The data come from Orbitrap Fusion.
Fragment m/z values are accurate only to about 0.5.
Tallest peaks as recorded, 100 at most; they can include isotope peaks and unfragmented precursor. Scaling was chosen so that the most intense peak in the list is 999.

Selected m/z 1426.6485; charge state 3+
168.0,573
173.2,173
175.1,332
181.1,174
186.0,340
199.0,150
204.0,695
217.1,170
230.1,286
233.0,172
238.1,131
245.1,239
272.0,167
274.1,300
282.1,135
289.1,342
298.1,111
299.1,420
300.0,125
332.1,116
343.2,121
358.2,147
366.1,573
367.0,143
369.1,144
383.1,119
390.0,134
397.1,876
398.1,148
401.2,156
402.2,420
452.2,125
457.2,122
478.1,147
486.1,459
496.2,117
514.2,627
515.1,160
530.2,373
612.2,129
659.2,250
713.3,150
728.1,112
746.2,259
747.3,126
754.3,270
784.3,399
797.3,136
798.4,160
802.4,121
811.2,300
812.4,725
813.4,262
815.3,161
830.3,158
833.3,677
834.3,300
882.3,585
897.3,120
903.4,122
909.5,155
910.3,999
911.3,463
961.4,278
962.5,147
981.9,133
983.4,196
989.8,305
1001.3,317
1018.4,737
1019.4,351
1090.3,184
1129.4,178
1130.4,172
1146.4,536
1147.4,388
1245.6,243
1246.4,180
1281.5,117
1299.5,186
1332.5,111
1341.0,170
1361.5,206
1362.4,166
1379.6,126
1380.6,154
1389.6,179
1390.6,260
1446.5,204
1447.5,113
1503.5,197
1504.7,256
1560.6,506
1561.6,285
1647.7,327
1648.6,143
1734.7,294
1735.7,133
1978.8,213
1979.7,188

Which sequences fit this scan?
1. (+229.16)-S(+79.97)PPYGVPTTSTPYEGPTEEPFSSGGGGSVQGQSSEQLNR, 99%

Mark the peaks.
b6 910.3, b1 397.1, y9 1018.4, b6-H3PO4 812.4, y7 833.3, a6 882.3, y10 1146.4, y16 1560.6, b6 M+1 911.3, y3 402.2, y10 M+1 1147.4, y4 530.2, y9 M+1 1019.4, y2 289.1, y1 175.1, y17 1647.7, y9-NH3 1001.3, y20++ 989.8, b5 811.2, y7 M+1 834.3, y18 1734.7, y16 M+1 1561.6, y8 961.4, b4 754.3, b6-H3PO4 M+1 813.4, y6 746.2, y5 659.2, y11 1245.6, y20 1978.8, y14 1446.5, y15 1503.5, y20 M+1 1979.7, b11-H3PO4 1299.5, b8-H2O 1090.3, y13 1389.6, y10-NH3 1129.4, y2-NH3 272.0, y7-H2O 815.3, b7-H3PO4 909.5, b5-H3PO4 713.3, b1 M+1 398.1, y8 M+1 962.5, a1 369.1, y17 M+1 1648.6, y18 M+1 1735.7, y6 M+1 747.3, y14 M+1 1447.5, y12 1332.5

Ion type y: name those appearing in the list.
y1, y2, y3, y4, y5, y6, y7, y8, y9, y10, y11, y12, y13, y14, y15, y16, y17, y18 and y20.

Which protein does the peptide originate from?
Mitochondrial outer membrane protein SLC25A46 (SLC25A46, Q96AG3), residues 61 to 99.

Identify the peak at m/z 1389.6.
The annotation at m/z 1389.6 is y13, which stands for the last 13 residues (GSVQGQSSEQLNR), charge 1+.